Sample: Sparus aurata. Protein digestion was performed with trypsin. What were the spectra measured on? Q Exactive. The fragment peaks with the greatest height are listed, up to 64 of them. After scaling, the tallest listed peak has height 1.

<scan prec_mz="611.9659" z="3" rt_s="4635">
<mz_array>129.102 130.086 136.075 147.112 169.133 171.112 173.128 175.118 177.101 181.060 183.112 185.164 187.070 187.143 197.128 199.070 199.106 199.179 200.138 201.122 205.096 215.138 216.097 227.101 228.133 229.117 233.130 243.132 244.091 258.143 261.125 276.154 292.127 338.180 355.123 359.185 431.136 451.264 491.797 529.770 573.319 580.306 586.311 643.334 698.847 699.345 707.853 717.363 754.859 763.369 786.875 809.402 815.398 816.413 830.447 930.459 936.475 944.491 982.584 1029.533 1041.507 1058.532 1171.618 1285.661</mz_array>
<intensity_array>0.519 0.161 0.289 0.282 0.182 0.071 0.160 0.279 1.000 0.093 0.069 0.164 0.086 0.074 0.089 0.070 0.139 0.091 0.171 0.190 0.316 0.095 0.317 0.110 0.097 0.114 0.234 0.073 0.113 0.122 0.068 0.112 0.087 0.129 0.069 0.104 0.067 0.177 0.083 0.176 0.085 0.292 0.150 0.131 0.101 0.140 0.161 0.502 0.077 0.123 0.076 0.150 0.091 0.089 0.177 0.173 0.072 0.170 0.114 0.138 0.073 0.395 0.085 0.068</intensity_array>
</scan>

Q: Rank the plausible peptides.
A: GFSQENINNLHEIYR
ID confidence: almost certain, 99%
Also possible: none close

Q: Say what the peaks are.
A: 136.075 Imm-Y, 175.118 y1, 177.101 a2, 200.138 internal NI-28, 205.096 b2, 215.138 internal EI-28, 216.097 internal SQ, 228.133 internal NI, 243.132 internal EI, 244.091 internal EN, 292.127 b3, 338.180 y2, 359.185 y5^2+, 451.264 y3, 529.770 y8^2+, 580.306 y4, 586.311 y9^2+, 643.334 y10^2+, 698.847 y11-18^2+, 699.345 y11-18^2+ isotope, 707.853 y11^2+, 717.363 y5, 763.369 y12-17^2+, 815.398 y13^2+, 830.447 y6, 944.491 y7, 1041.507 y8-17, 1058.532 y8, 1171.618 y9, 1285.661 y10

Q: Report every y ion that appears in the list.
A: y1, y2, y3, y4, y5, y6, y7, y8, y9, y10, y11 and y13.